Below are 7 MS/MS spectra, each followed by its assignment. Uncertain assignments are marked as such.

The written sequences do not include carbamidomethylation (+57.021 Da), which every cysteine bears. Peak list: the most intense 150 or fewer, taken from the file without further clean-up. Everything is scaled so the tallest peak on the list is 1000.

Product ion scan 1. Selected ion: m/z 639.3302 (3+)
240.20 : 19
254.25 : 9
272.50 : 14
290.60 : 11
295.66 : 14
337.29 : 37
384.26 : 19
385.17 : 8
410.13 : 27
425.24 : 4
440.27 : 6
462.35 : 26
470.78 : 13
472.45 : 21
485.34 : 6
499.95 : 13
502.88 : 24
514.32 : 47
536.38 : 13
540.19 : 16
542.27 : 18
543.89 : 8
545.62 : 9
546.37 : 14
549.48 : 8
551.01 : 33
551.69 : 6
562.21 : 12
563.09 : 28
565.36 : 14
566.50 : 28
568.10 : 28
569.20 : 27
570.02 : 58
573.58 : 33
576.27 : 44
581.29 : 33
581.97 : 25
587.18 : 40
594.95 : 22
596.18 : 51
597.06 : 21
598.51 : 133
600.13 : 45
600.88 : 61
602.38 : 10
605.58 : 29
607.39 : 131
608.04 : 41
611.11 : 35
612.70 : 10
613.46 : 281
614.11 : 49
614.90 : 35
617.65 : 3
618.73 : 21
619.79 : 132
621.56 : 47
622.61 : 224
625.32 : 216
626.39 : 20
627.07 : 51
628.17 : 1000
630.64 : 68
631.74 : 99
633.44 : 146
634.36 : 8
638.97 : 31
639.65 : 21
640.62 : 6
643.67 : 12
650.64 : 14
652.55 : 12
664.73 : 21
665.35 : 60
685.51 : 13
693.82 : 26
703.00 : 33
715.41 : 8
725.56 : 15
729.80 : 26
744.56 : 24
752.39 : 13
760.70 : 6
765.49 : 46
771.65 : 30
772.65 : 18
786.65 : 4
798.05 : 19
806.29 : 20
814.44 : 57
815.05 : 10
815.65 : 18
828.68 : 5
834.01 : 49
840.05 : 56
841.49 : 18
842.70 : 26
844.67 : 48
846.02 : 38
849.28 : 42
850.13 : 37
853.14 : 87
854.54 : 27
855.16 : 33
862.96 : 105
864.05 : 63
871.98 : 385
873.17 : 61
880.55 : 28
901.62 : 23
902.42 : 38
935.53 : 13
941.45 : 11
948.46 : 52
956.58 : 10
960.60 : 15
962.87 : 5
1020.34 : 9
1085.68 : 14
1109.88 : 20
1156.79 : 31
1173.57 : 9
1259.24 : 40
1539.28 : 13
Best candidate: not identified

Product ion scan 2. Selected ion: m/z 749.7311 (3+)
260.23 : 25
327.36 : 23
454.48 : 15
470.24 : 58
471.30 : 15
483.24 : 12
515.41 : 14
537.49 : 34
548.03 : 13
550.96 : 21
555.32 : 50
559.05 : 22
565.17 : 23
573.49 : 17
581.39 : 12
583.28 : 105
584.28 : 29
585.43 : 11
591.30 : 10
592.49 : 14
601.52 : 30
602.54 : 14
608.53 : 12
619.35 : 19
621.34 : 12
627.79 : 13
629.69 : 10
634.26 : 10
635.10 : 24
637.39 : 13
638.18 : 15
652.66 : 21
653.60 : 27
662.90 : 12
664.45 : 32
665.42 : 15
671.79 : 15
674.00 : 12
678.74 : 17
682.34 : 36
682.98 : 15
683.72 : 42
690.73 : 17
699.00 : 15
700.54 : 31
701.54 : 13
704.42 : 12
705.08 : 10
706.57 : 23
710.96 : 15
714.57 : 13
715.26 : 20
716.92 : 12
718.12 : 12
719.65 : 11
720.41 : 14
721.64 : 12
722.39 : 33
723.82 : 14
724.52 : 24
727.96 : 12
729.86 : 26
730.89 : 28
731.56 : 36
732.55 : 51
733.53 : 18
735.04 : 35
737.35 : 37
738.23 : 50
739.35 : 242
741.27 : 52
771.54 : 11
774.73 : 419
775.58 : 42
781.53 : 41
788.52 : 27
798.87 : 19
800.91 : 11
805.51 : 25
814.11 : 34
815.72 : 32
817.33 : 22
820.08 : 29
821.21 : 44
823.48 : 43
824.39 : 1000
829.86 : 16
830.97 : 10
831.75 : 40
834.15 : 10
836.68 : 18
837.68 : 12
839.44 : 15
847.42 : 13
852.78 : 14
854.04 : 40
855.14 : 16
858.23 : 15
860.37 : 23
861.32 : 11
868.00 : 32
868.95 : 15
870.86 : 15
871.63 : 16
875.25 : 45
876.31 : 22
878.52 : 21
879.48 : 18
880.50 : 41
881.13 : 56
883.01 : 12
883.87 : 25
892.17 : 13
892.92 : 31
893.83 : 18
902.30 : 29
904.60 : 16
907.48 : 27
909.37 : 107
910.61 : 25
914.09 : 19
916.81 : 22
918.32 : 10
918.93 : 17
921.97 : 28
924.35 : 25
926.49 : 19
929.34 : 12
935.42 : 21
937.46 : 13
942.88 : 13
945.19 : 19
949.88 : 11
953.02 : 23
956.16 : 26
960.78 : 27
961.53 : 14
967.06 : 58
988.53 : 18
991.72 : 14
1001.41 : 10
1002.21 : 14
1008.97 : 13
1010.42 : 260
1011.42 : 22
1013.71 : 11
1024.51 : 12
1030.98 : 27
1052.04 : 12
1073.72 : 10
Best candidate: no reliable match

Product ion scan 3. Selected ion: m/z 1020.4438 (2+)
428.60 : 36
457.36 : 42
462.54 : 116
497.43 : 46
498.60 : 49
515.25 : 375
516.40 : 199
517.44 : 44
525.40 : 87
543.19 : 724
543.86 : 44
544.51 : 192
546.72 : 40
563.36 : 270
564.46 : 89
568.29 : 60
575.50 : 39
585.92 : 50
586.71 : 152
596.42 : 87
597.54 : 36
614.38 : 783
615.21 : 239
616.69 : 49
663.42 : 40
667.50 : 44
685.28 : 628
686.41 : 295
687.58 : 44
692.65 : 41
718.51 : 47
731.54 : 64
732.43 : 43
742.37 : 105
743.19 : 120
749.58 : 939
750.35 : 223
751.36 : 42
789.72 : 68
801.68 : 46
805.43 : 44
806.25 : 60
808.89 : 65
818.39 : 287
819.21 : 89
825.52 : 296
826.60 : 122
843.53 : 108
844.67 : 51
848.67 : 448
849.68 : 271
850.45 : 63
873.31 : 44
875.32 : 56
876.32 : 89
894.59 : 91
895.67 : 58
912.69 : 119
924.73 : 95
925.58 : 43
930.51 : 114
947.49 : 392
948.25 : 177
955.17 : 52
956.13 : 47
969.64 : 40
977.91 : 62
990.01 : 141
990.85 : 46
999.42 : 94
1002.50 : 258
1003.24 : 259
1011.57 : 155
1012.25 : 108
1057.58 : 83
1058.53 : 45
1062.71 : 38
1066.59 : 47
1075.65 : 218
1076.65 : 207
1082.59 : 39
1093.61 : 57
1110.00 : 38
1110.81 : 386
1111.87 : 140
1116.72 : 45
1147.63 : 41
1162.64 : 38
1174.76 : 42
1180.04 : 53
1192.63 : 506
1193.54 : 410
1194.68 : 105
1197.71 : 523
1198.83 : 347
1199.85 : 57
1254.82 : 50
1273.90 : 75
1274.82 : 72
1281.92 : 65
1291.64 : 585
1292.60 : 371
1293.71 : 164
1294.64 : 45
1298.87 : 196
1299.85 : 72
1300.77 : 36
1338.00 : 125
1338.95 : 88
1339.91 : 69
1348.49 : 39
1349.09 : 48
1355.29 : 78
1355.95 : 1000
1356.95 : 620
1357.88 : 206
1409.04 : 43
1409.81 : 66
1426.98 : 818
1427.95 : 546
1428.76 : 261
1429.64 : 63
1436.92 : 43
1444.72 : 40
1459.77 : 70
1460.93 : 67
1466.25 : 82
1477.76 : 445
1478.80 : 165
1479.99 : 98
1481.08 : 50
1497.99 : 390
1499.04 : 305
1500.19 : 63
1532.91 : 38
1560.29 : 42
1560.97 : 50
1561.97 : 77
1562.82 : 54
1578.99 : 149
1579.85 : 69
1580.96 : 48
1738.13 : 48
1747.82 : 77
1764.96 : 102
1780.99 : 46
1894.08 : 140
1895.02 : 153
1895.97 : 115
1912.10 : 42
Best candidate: (-nh3)-CFDHAAGTSYVVGETWEK
Match probability: 0.99
Formula: C91H126N22O30S
Theoretical neutral mass: 2038.8731 Da
Protein: Fibronectin (Fn1, P11276)
Protein positions: 187-204
Organism: Mus musculus
Fragment assignments: y(3) +WEK at 462.54, y(4) +T at 563.36, y(5) +E at 692.65, y(6) +G at 749.58, y(7) +V at 848.67, y(8) +V at 947.49, y(9) +Y at 1110.81, y(10) +S at 1197.71, y(11) +T at 1298.87, y(12) +G at 1355.95, y(13) +A at 1426.98, y(14) +A at 1497.99, y(15)^2 +H at 818.39, b(4) at 543.19, b(5) +A at 614.38, b(6) +A at 685.28, b(7) +G at 742.37, b(8) +T at 843.53, b(9) +S at 930.51, b(11) +YV at 1192.63, b(12) +V at 1291.64, b(14) +GE at 1477.76, b(15) +T at 1578.99, b(16) +W at 1764.96, b(17) +E at 1894.08, y(6)-H2O at 731.54, y(13)-NH3 at 1409.81, b(4)-H2O at 525.40, b(5)-H2O at 596.42, b(6)-H2O at 667.50, b(8)-H2O at 825.52, b(10)-H2O at 1075.65, b(11)-H2O at 1174.76, b(14)-H2O at 1459.77, a(4) at 515.25, p-H2O^2 at 1011.57, y(4) iso1 at 564.46, b(5)-H2O iso1 at 597.54, b(5) iso1 at 615.21, b(6) iso1 at 686.41, b(8)-H2O iso1 at 826.60, b(8) iso1 at 844.67, y(7) iso1 at 849.68, y(9) iso1 at 1111.87, b(11) iso1 at 1193.54, y(10) iso1 at 1198.83, b(12) iso1 at 1292.60, y(11) iso1 at 1299.85, y(12) iso1 at 1356.95, y(13) iso1 at 1427.95, b(14)-H2O iso1 at 1460.93, b(14) iso1 at 1478.80, y(14) iso1 at 1499.04, b(15) iso1 at 1579.85, b(17) iso1 at 1895.02

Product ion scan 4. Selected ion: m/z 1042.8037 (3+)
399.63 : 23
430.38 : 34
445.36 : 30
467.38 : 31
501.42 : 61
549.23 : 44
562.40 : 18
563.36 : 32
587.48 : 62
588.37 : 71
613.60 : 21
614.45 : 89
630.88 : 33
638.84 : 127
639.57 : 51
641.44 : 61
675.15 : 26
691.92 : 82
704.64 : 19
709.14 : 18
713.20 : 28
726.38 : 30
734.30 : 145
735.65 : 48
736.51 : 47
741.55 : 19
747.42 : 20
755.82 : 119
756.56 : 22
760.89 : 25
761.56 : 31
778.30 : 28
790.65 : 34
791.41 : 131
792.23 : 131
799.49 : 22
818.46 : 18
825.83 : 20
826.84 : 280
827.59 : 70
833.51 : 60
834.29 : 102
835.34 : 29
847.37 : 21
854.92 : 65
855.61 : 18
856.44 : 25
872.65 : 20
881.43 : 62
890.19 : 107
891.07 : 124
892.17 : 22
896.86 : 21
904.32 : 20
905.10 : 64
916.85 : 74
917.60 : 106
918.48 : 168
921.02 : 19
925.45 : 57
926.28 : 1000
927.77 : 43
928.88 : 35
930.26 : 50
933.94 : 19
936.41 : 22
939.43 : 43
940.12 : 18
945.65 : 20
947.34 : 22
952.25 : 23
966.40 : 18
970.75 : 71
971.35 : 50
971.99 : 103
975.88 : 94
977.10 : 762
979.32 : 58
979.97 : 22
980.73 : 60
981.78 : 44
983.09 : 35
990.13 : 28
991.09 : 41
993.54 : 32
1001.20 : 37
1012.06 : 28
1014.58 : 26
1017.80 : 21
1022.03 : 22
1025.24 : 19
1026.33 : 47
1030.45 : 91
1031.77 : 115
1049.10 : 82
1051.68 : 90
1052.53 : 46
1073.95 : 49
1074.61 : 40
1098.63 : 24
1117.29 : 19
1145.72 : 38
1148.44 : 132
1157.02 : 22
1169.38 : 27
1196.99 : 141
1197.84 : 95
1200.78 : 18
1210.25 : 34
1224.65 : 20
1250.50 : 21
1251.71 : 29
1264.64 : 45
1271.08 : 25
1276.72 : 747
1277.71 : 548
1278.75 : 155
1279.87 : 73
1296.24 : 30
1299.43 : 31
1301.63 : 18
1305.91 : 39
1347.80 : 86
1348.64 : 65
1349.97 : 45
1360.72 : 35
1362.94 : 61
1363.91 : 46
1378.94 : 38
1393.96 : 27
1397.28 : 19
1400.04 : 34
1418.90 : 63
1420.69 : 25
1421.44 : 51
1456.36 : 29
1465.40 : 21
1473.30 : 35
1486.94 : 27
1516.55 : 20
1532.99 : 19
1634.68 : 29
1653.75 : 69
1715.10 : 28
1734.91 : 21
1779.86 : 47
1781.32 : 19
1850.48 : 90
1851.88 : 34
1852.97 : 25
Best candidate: unassigned

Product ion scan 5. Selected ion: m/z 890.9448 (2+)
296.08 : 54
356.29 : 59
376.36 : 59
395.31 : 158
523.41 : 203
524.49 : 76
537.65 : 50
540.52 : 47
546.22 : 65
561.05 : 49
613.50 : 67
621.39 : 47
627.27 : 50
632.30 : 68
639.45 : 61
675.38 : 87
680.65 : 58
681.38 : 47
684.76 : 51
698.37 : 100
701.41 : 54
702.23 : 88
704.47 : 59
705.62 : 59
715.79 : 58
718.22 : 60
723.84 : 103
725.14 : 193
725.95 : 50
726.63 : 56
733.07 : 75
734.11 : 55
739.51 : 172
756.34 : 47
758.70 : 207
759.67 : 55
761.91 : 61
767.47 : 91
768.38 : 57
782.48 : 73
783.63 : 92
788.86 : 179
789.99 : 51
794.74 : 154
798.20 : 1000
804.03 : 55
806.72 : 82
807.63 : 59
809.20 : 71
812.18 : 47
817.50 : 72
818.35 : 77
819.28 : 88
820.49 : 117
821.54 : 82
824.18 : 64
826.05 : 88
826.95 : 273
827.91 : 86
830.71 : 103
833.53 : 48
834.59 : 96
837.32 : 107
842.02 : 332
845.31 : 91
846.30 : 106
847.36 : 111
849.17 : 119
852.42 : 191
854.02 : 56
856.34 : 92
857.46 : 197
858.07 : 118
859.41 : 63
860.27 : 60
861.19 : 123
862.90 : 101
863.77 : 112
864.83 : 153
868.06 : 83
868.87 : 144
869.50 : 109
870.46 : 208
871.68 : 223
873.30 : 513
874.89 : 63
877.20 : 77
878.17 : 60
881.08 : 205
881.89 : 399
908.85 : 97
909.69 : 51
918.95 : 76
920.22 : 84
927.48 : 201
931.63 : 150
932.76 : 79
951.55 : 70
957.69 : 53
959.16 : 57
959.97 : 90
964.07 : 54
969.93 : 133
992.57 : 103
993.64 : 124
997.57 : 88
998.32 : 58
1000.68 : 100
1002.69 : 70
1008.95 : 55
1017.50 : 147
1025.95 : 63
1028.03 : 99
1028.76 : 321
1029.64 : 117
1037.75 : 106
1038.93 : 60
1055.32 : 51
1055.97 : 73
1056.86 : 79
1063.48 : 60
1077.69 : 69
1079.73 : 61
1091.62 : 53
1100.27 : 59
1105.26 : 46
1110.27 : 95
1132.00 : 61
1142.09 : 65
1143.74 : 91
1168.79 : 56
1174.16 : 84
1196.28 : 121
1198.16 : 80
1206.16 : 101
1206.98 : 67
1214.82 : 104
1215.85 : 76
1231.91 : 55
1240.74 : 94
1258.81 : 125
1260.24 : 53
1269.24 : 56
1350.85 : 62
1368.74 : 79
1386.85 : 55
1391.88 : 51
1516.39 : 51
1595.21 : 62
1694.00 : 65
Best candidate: VSPEEAIKCEDKFTK
Match probability: 0.99
Formula: C77H125N19O27S
Theoretical neutral mass: 1779.8713 Da
Protein: Eukaryotic translation initiation factor 2 subunit 1 (Eif2s1, Q6ZWX6)
Protein positions: 90-104
Organism: Mus musculus
Fragment assignments: y(3) +FTK at 395.31, y(4) +K at 523.41, y(6) +ED at 767.47, y(7) +C at 927.48, y(9) +IK at 1168.79, y(13)^2 at 798.20, b(6) at 613.50, b(7) +I at 726.63, b(10) +KCE at 1143.74, b(11) +D at 1258.81, b(12) +K at 1386.85, b(9)-NH3 at 997.57, b(11)-H2O at 1240.74, p-H2O^2 at 881.89, y(6) iso1 at 768.38

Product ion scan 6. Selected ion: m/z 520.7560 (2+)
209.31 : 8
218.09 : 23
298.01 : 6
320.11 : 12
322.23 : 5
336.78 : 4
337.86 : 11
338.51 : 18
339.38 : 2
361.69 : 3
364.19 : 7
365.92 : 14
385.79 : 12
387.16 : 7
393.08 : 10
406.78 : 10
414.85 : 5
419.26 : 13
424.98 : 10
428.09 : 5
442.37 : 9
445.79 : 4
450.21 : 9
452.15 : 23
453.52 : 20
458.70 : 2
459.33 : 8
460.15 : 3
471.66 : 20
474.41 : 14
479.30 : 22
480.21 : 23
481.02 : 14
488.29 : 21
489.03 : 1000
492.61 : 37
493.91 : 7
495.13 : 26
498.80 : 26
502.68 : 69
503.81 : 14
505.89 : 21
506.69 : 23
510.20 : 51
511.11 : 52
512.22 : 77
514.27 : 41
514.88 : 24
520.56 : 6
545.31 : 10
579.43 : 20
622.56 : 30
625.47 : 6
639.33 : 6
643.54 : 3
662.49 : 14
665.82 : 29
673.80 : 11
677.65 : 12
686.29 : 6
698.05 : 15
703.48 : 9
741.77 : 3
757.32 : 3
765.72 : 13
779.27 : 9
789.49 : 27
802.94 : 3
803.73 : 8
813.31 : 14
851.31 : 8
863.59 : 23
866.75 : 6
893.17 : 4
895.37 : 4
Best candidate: unidentified

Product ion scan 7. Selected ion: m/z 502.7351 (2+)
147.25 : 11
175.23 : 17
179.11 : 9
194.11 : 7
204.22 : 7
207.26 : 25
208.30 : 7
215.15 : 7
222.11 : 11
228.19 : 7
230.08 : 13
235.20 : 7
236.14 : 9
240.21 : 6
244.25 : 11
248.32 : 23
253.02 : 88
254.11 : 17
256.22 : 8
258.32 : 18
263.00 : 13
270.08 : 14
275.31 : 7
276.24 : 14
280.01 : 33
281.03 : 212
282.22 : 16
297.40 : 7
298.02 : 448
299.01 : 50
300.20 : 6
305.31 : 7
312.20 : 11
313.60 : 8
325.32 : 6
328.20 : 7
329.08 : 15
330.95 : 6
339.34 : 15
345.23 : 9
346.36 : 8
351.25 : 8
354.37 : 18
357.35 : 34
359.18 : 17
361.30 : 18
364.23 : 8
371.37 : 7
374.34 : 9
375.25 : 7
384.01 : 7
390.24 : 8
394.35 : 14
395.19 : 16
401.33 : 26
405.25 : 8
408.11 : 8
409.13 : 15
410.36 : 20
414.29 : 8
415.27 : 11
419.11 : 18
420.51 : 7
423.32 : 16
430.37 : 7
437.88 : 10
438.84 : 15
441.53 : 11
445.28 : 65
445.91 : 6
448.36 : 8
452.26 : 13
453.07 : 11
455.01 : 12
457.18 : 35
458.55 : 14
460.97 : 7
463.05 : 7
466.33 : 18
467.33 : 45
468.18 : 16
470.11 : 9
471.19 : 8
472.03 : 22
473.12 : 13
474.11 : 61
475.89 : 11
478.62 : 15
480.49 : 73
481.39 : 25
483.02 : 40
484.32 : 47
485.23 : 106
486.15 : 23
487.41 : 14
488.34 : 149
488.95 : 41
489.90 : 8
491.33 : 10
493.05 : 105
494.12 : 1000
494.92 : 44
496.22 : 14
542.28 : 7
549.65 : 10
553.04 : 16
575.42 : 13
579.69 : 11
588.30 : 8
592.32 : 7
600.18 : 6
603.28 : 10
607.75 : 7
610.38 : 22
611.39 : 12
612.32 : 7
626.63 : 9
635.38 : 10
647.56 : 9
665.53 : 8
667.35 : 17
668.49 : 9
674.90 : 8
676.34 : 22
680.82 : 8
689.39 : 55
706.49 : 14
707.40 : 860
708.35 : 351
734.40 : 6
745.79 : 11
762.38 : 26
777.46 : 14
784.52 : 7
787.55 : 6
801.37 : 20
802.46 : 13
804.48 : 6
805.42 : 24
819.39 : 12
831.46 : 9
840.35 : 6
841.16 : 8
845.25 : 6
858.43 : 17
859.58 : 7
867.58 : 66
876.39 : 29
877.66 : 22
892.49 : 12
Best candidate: CHPGTFTGK
Match probability: 0.95
Formula: C43H65N13O13S
Theoretical neutral mass: 1003.4546 Da
Protein: Tumor necrosis factor receptor superfamily member 23 (Tnfrsf23, Q9ER63)
Protein positions: 75-83
Organism: Mus musculus
Fragment assignments: y(6) at 610.38, y(7) +P at 707.40, b(2) +CH at 298.02, y(7)-H2O at 689.39, b(2)-H2O at 280.01, b(2)-NH3 at 281.03, p-H2O^2 at 494.12, y(7) iso1 at 708.35

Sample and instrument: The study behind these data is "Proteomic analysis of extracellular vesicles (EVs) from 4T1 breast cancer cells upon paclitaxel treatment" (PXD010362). Source species: Mus musculus. The mass spectrometer used for acquisition was LTQ Orbitrap Elite. Fragment tolerance: 0.5 m/z.